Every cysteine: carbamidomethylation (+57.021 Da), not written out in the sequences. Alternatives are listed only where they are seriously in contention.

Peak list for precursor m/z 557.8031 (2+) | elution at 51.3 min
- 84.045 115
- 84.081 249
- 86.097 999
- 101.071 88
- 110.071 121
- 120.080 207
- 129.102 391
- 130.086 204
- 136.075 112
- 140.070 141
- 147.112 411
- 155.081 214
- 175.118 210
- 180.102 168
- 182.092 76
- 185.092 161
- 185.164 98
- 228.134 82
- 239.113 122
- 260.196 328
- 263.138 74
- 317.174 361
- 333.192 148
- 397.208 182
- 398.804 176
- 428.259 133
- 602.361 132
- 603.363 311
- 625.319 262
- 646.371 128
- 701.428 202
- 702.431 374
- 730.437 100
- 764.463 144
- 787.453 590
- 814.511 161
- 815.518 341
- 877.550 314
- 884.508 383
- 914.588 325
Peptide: ETPGLEIDLK (prob. 99%)
Mods: none
Calculated monoisotopic mass: 1113.5918 Da
Precursor error: -0.1 ppm
Cleavages seen: 5 of 9
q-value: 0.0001
Source protein: BAT2_N domain-containing protein (A0A3Q0KCD9)
Position in protein: 325-334
Species: Schistosoma mansoni
Precursor neutral mass: 1113.592 Da
What each peak is: y_1 147.112 | y_2 260.196 | y_6 730.437 | y_7 787.453 | y_8 884.508 | y_1-H2O 129.102 | y_1-NH3 130.086 | internal PGLE 397.208 | internal PGLEID 625.319 | imm(E-H2O) 84.045 | imm(K-NH3) 84.081 | imm(L/I) 86.097

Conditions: Taxonomy: Schistosoma mansoni. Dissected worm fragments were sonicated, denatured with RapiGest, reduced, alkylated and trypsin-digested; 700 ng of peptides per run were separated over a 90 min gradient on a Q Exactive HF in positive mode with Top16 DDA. The sample: material: esophageal fragment of adult worm; time: adult, 45 days after mouse infection. Protease for the digest: trypsin. Instrument | Q Exactive HF.